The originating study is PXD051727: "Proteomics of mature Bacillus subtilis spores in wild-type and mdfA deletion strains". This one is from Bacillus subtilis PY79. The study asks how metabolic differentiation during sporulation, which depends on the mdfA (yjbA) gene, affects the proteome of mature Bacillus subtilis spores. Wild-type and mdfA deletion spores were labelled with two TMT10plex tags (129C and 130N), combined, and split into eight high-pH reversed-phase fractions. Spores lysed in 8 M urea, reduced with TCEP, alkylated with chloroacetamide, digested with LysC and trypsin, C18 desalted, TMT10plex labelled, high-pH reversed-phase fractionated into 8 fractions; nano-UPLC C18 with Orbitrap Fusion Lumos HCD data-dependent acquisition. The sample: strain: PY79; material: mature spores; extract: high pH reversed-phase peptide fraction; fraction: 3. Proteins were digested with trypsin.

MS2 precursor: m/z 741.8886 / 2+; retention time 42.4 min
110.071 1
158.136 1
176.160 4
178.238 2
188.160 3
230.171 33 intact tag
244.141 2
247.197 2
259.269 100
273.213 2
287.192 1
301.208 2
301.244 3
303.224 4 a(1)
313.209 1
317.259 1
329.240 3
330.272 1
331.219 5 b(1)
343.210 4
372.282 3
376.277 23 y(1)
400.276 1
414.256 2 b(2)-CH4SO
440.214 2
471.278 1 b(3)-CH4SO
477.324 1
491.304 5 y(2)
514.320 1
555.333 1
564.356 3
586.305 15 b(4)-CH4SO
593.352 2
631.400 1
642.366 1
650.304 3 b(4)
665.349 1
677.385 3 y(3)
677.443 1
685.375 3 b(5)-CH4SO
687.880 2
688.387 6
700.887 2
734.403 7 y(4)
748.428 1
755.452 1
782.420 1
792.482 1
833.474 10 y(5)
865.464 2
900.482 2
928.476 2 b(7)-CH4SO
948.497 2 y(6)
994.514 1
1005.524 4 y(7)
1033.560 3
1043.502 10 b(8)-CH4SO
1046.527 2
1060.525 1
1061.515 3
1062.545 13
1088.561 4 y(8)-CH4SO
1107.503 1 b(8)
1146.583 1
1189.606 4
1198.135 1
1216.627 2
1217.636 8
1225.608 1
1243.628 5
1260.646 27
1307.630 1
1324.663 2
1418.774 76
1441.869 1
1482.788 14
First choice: (tmt)-TM(ox)GDVGWDK(tmt)
Chance of being right: 90%
Modifications: a TMT 6/10/11-plex tag on the N-terminus, oxidation on M2 and a TMT 6/10/11-plex tag on K9
Formula: C59[13C]8H105N13[15N]2O20S
Cleavages seen: 8 of 8
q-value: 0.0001
Protein match: Thioredoxin-like protein SkfH (skfH, O31430)
Location: 125-133
Organism: Bacillus subtilis
Precursor neutral mass: 1481.763 Da
Residues the ladder does not order: none